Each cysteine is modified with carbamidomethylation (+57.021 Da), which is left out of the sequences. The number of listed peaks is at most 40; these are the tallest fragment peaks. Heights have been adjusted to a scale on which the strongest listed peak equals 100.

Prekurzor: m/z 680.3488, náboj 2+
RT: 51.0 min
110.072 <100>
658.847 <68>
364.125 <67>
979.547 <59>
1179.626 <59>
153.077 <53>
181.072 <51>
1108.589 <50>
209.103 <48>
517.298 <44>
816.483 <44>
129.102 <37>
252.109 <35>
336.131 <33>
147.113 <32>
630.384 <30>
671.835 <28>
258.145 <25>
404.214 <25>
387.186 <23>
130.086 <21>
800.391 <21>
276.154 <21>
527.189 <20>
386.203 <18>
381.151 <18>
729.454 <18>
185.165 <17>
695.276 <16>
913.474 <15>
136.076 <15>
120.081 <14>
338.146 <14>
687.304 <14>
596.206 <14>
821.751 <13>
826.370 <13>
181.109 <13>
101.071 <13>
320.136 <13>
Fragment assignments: 101.071 -> Imm-Q; 110.072 -> Imm-H; 129.102 -> y1-18; 130.086 -> y1-17; 136.076 -> Imm-Y; 147.113 -> y1; 153.077 -> a1; 181.072 -> b1; 252.109 -> b2; 258.145 -> y2-18; 276.154 -> y2; 381.151 -> b3; 386.203 -> y3-18; 387.186 -> y3-17; 404.214 -> y3; 517.298 -> y4; 630.384 -> y5; 671.835 -> parent-17(2+); 729.454 -> y6; 816.483 -> y7; 979.547 -> y8; 1108.589 -> y9; 1179.626 -> y10
Best candidate: (+43.01)-HAEYSVILQEK 0.99
Mods: carbamylation on the N-terminus | Chemical formula: C60H94N16O20 | Calculated mass: 1358.6830 Da | Explained intensity: 66% | Bond coverage: 10 of 10 | Source protein: PHD finger protein 10 (PHF10, Q8WUB8) | Residues: 158-168 | Taxon: Homo sapiens

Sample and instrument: The biological material was derived from Homo sapiens. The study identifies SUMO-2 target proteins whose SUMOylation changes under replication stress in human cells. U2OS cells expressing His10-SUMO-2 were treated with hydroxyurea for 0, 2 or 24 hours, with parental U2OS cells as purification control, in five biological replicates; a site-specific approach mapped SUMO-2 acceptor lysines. The sample: strain: U2OS; treatment: hydroxyurea; time: 24 h; extract: His10-SUMO-2 conjugate purification (denaturing). Proteolytic enzyme: trypsin. Fragmentation was carried out by HCD.